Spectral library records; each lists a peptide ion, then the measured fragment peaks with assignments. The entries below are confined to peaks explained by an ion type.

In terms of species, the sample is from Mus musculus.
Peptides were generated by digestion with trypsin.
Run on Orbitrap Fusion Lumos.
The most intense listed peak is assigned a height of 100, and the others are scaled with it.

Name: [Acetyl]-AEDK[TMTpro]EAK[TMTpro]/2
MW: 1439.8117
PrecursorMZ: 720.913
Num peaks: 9
305.213 32 tag ion
451.318 87 y1
522.355 49 y2
651.397 26 y3
790.420 44 b4
919.460 85 b5
990.499 46 b6
1083.699 100 y4
1198.720 23 y5
Est. probability: 0.95

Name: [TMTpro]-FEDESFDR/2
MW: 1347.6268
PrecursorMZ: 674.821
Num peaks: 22
112.087 5 imm(R-NH3)
120.081 17 imm(F)
158.092 14 y1-NH3
175.119 100 y1
235.107 5 internal SF
273.119 12 y2-NH3
290.146 5 y2
305.214 18 tag ion
420.187 7 y3-NH3
424.287 4 a1
452.282 13 b1
524.246 37 y4
553.330 5 a2
581.323 13 b2
635.276 12 y5-H2O
653.287 69 y5
696.351 34 b3
768.314 18 y6
825.392 17 b4
894.413 8 b5-H2O
897.353 9 y7
912.422 14 b5
Est. probability: 0.99

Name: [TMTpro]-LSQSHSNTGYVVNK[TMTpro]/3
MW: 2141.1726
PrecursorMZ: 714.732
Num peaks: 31
110.071 44 imm(H)
136.075 11 imm(Y)
305.214 27 tag ion
418.297 17 b1
420.238 18 b5-H2O(2+)
429.243 29 b5(2+)
451.319 76 y1
463.752 14 b6-H2O(2+)
472.759 33 b6(2+)
565.361 83 y2
571.300 44 b8-H2O(2+)
580.305 19 b8(2+)
633.388 18 b3
664.430 100 y3
720.418 51 b4
763.497 58 y4
829.485 12 a5
857.477 25 b5
926.558 27 y5
983.582 28 y6
1040.539 27 b7-H2O
1058.553 25 b7
1084.633 16 y7
1198.612 44 b9-H2O
1198.665 17 y8
1216.621 80 b9
1285.696 18 y9
1351.689 68 a10
1361.670 23 b10-H2O
1379.681 50 b10
1478.751 11 b11
Est. probability: 0.99

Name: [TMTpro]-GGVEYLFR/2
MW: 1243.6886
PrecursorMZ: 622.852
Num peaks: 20
120.080 31 imm(F)
136.076 25 imm(Y)
158.091 14 y1-NH3
175.118 72 y1
305.159 28 y2-NH3
305.212 13 tag ion
322.185 6 y2
362.234 8 b1
418.244 6 y3-NH3
435.269 9 y3
490.328 5 a3
518.324 18 b3
598.332 50 y4
613.842 6 precursor-H2O(2+)
619.373 7 a4
647.365 100 b4
782.434 9 a5
810.427 81 b5
883.466 8 y7
923.510 55 b6
Est. probability: 0.99

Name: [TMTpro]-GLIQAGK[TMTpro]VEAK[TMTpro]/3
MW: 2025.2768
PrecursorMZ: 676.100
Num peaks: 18
305.214 88 tag ion
362.236 46 b1
447.325 22 a2
451.320 100 y1
475.320 93 b2
522.357 73 y2
560.410 15 a3
588.404 84 b3
651.400 76 y3
716.463 68 b4
750.468 63 y4
787.498 45 b5
1239.794 47 y6
1276.824 54 b7
1310.832 45 y7
1375.903 30 b8
1438.883 39 y8
1504.934 42 b9
Est. probability: 0.99